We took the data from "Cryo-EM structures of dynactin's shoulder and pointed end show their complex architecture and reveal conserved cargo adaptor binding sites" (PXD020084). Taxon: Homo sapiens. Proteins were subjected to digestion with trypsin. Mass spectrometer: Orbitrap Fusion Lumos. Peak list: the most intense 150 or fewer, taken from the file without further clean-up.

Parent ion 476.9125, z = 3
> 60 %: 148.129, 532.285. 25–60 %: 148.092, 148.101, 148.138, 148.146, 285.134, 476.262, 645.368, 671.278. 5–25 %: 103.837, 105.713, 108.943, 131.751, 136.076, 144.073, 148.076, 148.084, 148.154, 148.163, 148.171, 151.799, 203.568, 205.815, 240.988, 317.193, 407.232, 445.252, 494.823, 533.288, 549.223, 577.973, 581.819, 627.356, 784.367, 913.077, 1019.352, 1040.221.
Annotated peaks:
317.19	y3
445.25	y4
532.29	y5
645.37	y6
285.13	b2
671.28	b5
784.37	b6
627.36	y6-H2O
533.29	y5 M+1
First choice: HFQEELLSQAAR [99%]
Cleavages seen: 6 of 11
Source protein: Intermembrane lipid transfer protein VPS13D (VPS13D, Q5THJ4)
Position in protein: 4052-4063
Organism: Homo sapiens
Observed mass: 1427.716 Da
Stretches of unproven order: H1-F2, Q3-E5, A10-R12